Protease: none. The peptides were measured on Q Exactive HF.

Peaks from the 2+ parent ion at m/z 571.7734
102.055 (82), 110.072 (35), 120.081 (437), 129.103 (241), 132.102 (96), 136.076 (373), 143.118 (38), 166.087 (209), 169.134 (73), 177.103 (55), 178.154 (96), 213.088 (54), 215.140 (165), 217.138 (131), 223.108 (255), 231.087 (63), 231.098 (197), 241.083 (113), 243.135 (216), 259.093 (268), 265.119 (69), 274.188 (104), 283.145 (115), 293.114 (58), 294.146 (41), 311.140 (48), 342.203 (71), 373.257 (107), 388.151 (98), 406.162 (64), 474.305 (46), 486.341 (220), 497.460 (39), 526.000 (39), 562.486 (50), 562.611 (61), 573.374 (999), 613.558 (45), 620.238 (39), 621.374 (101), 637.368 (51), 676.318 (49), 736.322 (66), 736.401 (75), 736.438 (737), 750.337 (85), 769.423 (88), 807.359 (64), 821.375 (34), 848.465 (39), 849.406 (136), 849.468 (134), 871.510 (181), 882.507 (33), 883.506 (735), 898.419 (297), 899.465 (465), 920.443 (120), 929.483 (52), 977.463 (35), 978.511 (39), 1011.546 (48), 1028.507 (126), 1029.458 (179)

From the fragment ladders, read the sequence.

Precursor m/z 571.7734 at 2+ works out to 1141.532 Da neutral mass.

Reading from the C-terminal end, the y series starts at water plus a proton (19.018):
y1 166.087: +147.069 = F
y2 223.108: +57.021 = G
y3 294.146: +71.038 = A
y? 898.419: +604.273 = a gap (residues unknown)
y? 1029.458: +131.039 = M
Remainder from the last y ion to MH+: 113.08 = L/I

b-ion series, N-terminus onward, starting at 1.007 (a proton):
b? 750.337: +749.330 = a gap (residues unknown)
b? 849.406: +99.069 = V
b? 920.443: +71.037 = A
b? 977.463: +57.020 = G
Mass difference, last b ion to MH+ minus H2O: 147.07 = F

Given the precursor mass, the b ion at 750.337 and the y ion at 898.419 break bonds that are 505.21 apart: a gap (residues unknown)

Result: LM<505.21>VAGF, incomplete where a mass is shown. L is written for L/I.

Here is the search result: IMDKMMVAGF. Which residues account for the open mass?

Gap 505.21 -> DKMM (505.203)
Whole peptide: calculated 1141.533 Da, measured 1141.532.

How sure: 99%
Matched peaks:
y1 166.087
y2 223.108
y3 294.146
y8 898.419
y9 1029.458
b6 750.337
b7 849.406
b8 920.443
b9 977.463
a2 217.138
immonium F 120.081
Likely also present: LEYDYRGLI, charge 2, m/z 571.30; its peaks: y1 132.102, b2 243.135, y5 621.374, y6 736.401, y7 899.465, y8 1028.507